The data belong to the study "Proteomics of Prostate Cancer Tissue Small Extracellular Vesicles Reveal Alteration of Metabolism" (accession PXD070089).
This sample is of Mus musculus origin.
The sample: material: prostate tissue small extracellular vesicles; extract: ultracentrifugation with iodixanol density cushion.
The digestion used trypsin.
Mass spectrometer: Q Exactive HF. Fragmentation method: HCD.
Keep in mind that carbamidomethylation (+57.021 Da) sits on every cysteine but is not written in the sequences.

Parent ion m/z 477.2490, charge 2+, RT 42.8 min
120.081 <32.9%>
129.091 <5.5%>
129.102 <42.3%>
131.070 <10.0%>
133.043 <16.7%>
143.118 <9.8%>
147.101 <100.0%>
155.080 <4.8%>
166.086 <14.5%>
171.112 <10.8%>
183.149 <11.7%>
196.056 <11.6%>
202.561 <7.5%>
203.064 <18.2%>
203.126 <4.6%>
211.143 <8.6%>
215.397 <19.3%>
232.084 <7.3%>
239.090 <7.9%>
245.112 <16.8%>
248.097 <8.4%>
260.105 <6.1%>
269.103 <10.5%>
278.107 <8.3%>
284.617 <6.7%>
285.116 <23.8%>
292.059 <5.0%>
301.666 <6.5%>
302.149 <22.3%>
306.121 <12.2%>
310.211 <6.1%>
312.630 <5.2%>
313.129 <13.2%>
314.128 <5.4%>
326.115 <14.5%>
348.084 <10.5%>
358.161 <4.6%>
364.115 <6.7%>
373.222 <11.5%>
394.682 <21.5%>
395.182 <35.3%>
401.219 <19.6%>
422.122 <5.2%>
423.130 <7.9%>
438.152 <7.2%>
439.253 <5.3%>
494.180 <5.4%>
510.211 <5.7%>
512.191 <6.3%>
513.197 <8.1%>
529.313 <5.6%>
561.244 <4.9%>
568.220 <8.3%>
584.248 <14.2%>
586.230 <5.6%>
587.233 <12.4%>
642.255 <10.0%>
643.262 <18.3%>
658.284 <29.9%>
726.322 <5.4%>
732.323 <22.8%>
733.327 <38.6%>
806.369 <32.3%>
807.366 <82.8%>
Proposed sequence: KVPGFVCF [likely, 75%] / anything else [unlikely, 25%]
What each peak is:
120.081 <32.9%> (Imm-F)
129.091 <5.5%> (n/a)
129.102 <42.3%> (n/a)
131.070 <10.0%> (n/a)
133.043 <16.7%> (Imm-C(cam))
143.118 <9.8%> (n/a)
147.101 <100.0%> (n/a)
155.080 <4.8%> (n/a)
166.086 <14.5%> (y1)
171.112 <10.8%> (n/a)
183.149 <11.7%> (n/a)
196.056 <11.6%> (n/a)
202.561 <7.5%> (n/a)
203.064 <18.2%> (n/a)
203.126 <4.6%> (n/a)
211.143 <8.6%> (b2-NH3)
215.397 <19.3%> (n/a)
232.084 <7.3%> (n/a)
239.090 <7.9%> (n/a)
245.112 <16.8%> (n/a)
248.097 <8.4%> (n/a)
260.105 <6.1%> (n/a)
269.103 <10.5%> (n/a)
278.107 <8.3%> (n/a)
284.617 <6.7%> (n/a)
285.116 <23.8%> (n/a)
292.059 <5.0%> (n/a)
301.666 <6.5%> (n/a)
302.149 <22.3%> (n/a)
306.121 <12.2%> (n/a)
310.211 <6.1%> (n/a)
312.630 <5.2%> (n/a)
313.129 <13.2%> (n/a)
314.128 <5.4%> (n/a)
326.115 <14.5%> (y2)
348.084 <10.5%> (n/a)
358.161 <4.6%> (n/a)
364.115 <6.7%> (n/a)
373.222 <11.5%> (n/a)
394.682 <21.5%> (n/a)
395.182 <35.3%> (n/a)
401.219 <19.6%> (n/a)
422.122 <5.2%> (n/a)
423.130 <7.9%> (n/a)
438.152 <7.2%> (n/a)
439.253 <5.3%> (n/a)
494.180 <5.4%> (n/a)
510.211 <5.7%> (n/a)
512.191 <6.3%> (n/a)
513.197 <8.1%> (n/a)
529.313 <5.6%> (b5)
561.244 <4.9%> (n/a)
568.220 <8.3%> (n/a)
584.248 <14.2%> (n/a)
586.230 <5.6%> (n/a)
587.233 <12.4%> (n/a)
642.255 <10.0%> (n/a)
643.262 <18.3%> (n/a)
658.284 <29.9%> (n/a)
726.322 <5.4%> (y6)
732.323 <22.8%> (n/a)
733.327 <38.6%> (n/a)
806.369 <32.3%> (n/a)
807.366 <82.8%> (n/a)